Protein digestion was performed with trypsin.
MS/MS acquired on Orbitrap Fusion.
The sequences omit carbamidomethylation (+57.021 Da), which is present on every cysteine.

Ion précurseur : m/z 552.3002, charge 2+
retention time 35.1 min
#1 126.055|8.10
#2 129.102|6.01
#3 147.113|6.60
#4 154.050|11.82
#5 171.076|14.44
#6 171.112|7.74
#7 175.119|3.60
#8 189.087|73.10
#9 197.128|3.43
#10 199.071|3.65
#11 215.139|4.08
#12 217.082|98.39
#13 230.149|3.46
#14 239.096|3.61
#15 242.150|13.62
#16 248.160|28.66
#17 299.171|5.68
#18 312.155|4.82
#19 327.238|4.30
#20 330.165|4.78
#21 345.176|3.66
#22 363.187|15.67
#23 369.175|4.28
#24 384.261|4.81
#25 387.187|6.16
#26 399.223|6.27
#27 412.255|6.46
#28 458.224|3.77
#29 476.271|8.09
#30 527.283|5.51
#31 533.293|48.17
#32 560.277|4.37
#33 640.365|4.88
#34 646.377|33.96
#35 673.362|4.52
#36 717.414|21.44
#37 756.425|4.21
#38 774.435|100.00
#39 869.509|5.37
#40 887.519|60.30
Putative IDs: {"SELGALGLDTK": "near certain, 99%"}
Mods: none; Formula: C47H82N12O18; Precursor error: -1.0 ppm; Intensity explained: 87%; Cleavages seen: 9 of 10; Precursor neutral mass: 1102.586 Da; Order not fixed by the main ion series: S1-E2
Annotated peaks:
147.113: y1
248.160: y2
363.187: y3
476.271: y4
533.293: y5
646.377: y6
717.414: y7
774.435: y8
887.519: y9
217.082: b2
330.165: b3
387.187: b4
458.224: b5
129.102: y1-H2O
230.149: y2-H2O
345.176: y3-H2O
756.425: y8-H2O
869.509: y9-H2O
199.071: b2-H2O
312.155: b3-H2O
369.175: b4-H2O
189.087: a2
171.112: LG internal
242.150: LGA internal
299.171: GALG internal
399.223: LGLD internal